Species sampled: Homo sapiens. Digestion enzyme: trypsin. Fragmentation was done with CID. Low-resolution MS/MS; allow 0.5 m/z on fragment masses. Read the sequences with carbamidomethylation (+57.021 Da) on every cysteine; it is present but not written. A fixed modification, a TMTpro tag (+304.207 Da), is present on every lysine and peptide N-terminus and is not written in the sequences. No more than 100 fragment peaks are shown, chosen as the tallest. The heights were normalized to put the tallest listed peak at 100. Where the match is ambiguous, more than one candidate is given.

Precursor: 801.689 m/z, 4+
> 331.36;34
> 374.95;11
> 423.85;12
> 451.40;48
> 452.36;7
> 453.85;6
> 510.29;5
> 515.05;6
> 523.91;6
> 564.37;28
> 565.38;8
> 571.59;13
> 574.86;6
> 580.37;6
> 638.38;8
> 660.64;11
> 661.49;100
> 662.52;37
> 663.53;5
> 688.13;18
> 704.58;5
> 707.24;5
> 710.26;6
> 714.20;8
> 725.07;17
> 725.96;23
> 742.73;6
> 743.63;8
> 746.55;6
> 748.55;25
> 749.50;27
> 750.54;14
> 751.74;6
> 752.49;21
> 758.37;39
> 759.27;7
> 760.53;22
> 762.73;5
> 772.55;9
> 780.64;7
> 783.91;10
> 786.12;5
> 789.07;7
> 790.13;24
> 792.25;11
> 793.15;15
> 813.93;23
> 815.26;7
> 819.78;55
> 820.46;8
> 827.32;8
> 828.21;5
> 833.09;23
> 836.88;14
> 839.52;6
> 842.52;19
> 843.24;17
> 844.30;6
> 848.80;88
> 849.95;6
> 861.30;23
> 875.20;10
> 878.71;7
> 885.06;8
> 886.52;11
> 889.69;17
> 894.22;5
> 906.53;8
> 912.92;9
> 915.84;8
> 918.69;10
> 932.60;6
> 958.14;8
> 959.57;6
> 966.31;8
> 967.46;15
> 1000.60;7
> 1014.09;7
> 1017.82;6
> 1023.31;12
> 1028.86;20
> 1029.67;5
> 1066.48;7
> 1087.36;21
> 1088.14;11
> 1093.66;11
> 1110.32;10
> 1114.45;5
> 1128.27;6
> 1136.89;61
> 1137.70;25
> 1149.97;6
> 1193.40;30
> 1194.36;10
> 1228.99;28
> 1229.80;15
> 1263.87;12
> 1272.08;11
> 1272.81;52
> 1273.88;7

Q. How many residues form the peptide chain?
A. Residue count: 24.

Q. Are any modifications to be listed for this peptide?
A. None to report.

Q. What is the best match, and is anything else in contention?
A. DITDPLSLNTCTDEGHVVLASPLK - 99%

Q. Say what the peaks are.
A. y3(2+) 331.36; y4(2+) 374.95; y1 451.40; y1 M+1 452.36; y2 564.37; y2 M+1 565.38; y3 661.49; y3 M+1 662.52; y4 748.55; b4 749.50; b4 M+1 750.54; y14(2+) 915.84; y6 932.60; b6 959.57; y15(2+) 966.31; y16(2+) 1023.31; b17(2+) 1087.36; b18(2+) 1136.89; b19(2+) 1193.40

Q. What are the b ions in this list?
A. b4, b6, b17, b18 and b19.

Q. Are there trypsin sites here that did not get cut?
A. No missed cleavages.

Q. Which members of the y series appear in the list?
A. y1, y2, y3, y4, y6, y14, y15 and y16.